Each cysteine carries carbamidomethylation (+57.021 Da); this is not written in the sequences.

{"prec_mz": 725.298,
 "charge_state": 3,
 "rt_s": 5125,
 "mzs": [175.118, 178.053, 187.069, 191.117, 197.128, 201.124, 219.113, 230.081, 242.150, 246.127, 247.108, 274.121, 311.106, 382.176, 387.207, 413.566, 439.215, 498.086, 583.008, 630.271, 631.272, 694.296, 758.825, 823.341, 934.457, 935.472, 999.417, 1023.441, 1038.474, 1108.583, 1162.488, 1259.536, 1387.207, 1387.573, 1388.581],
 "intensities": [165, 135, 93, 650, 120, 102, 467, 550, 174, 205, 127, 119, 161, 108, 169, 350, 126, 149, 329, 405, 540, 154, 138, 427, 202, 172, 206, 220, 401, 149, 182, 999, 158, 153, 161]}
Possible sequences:
  AFYM(ox)EEGAPYCERDYEK	0.99
Modifications: oxidation on M4
Molecular formula: C95H132N22O33S2
Monoisotopic mass: 2172.8769 Da
Bonds covered: 9 of 16
Peak annotations: y9 (1259.536); a2 (191.117); b2 (219.113); y13++ (823.341); y9++ (630.271); y7 (999.417); y8 (1162.488); y11 isotope (1388.581); YM(ox) internal (311.106); y11++ (694.296); y11 (1387.573); y12++ (758.825); y3 (439.215); b3 (382.176); EG internal (187.069)

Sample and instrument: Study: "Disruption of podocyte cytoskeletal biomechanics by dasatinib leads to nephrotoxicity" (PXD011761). The sample originates from Mus musculus. Conditions of this sample: strain: conditionally immortalized mouse podocyte line; material: differentiated podocytes (cultured cells); treatment: dasatinib; dose: 2 µM; time: 1 h treatment; extract: phosphotyrosine immunoprecipitation, in-gel trypsin digest. The digestion used trypsin. Instrument used: Q Exactive.